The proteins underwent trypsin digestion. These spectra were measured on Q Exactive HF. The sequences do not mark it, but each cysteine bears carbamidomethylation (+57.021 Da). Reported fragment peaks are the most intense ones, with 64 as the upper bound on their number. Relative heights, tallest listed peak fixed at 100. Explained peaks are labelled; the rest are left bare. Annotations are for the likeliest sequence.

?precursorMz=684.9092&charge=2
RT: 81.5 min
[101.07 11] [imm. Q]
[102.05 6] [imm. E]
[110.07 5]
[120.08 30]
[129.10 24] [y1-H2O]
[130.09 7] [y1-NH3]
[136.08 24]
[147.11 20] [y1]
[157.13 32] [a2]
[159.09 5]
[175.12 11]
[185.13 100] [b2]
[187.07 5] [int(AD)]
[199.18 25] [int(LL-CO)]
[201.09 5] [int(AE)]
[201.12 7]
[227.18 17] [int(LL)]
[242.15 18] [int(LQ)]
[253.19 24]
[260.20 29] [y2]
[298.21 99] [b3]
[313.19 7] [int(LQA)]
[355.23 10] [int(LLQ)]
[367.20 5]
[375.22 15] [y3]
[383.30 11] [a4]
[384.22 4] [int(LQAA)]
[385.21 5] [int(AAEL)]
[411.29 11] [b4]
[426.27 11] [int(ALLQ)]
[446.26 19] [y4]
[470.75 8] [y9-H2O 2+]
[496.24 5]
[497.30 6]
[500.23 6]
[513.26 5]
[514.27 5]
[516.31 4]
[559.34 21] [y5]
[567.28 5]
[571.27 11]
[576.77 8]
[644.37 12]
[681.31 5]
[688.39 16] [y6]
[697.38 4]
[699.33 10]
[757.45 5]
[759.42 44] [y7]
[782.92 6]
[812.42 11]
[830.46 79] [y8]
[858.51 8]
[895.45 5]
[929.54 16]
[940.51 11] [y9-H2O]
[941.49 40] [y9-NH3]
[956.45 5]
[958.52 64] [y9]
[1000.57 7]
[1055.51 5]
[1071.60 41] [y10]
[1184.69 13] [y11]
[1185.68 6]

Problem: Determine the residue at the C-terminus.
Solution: Lysine, K.

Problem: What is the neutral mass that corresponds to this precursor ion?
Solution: Neutral mass = 2 × (m/z − 1.00728) = 1367.804 Da.

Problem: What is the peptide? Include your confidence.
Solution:
1. LALLQAAELADIK | almost certain
Probably co-isolated: LKQEYFM(+15.99)VAATLQDIIR/3 at m/z 685.70, with 175.12: y1; 516.31: y4; 644.37: y5; 757.45: y6; 929.54: y8; 956.45: b7; 1000.57: y9